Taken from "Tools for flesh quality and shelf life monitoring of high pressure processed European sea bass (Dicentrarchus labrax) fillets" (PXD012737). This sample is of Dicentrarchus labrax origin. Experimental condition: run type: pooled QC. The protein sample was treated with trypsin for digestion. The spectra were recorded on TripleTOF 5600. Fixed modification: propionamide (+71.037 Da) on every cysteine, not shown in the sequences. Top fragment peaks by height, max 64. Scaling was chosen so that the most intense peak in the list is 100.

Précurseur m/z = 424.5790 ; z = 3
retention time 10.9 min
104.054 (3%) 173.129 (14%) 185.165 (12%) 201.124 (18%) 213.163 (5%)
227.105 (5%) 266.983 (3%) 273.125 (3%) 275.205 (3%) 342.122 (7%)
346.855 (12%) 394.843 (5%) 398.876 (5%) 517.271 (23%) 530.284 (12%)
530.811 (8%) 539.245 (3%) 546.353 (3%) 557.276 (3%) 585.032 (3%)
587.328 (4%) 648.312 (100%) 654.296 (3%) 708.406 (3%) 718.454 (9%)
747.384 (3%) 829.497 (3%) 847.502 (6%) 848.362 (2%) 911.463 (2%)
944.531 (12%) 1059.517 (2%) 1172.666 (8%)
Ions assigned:
y2 275.205
y5 546.353
y7 718.454
y8 847.502
y9 944.531
y10^2 530.284
y11 1172.666
b2 213.163
a2 185.165
Proposed sequence: VLDPEATGTIKK
ID confidence: very strong
Modified residues: none
Chemical formula: C56H98N14O19
Matched intensity: 23%
Order not shown by the fragments: A6-T7, G8-I10